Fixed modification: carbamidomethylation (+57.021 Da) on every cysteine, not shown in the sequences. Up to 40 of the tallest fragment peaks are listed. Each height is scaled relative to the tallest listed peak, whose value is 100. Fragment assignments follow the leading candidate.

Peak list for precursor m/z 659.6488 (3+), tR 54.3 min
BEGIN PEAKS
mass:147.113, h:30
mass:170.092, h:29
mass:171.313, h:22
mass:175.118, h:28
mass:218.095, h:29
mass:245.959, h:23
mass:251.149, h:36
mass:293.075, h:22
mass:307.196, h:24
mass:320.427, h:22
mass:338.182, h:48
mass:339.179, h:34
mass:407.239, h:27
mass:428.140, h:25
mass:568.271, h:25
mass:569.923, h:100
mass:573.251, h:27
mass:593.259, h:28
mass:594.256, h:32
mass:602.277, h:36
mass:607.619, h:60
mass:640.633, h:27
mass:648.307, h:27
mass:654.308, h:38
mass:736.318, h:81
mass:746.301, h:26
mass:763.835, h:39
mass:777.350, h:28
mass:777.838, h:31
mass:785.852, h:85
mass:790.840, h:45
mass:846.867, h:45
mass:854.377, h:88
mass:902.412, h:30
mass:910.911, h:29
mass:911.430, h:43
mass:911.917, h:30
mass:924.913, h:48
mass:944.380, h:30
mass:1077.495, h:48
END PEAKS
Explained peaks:
147.113	y(1)+ +K
736.318	y(12)++
785.852	y(13)++ +V
854.377	y(14)++ +H
569.923	y(14)+++
607.619	y(15)+++ +L
407.239	b(4)+
902.412	y(15)-NH3++
Best match: GVLHVHEAMIQQYQTGK, carrying a calcium ion in place of two protons (+37.947 Da) at an undetermined site (tentative)
Neutral mass: 1975.925 Da

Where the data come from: Derived from Bacillus atrophaeus ATCC 9372. Recorded for this sample: strain: ATCC 9372; material: spores; extract: SDS-PAGE single band, trypsin digest. Cleavage enzyme: trypsin. Run on Q Exactive HF.